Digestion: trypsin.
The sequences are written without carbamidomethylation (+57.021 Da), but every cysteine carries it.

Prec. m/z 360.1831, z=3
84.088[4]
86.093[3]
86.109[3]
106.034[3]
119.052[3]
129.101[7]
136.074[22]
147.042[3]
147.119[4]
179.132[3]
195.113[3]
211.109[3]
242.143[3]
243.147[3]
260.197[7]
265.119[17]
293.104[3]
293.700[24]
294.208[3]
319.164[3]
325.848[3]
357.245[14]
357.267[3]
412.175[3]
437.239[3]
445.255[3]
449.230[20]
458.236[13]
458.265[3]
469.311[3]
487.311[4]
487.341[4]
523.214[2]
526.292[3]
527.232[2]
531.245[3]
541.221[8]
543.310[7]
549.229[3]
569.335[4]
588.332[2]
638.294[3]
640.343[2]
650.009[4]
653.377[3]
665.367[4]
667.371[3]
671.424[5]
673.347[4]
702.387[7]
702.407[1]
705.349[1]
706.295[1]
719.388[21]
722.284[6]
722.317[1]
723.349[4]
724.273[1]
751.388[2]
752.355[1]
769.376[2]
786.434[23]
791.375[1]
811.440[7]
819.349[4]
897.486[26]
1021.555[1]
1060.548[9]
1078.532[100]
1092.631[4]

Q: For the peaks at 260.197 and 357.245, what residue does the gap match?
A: Peak-to-peak difference 97.048; matches proline (P), residue mass 97.053.

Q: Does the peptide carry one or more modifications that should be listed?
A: No, none to report.

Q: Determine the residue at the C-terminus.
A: Lysine, i.e. K.

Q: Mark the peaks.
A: 1078.532 (parent); 786.434 (y7); 136.074 (Y immonium); 449.230 (y8-H2O++); 265.119 (a2); 357.245 (y3); 458.236 (y8++); 260.197 (y2); 543.310 (y5); 129.101 (y1-H2O); 722.284 (b6); 819.349 (b7); 526.292 (y5-NH3)

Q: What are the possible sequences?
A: YEDKGEPLK [probable, 95%]

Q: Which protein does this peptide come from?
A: (Fe-S)-binding protein (EC547_03730, A0AB37V004, Helicobacter pylori), residues 123 to 131 (not unique: other genes encoding it, 12).

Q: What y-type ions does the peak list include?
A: y2, y3, y5, y7 and y8.

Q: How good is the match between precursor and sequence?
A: Error -6.3 ppm vs. calculated m/z 360.1854.

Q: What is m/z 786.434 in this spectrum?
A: It is y7 at m/z 786.434: the last 7 residues (DKGEPLK), charge 1+.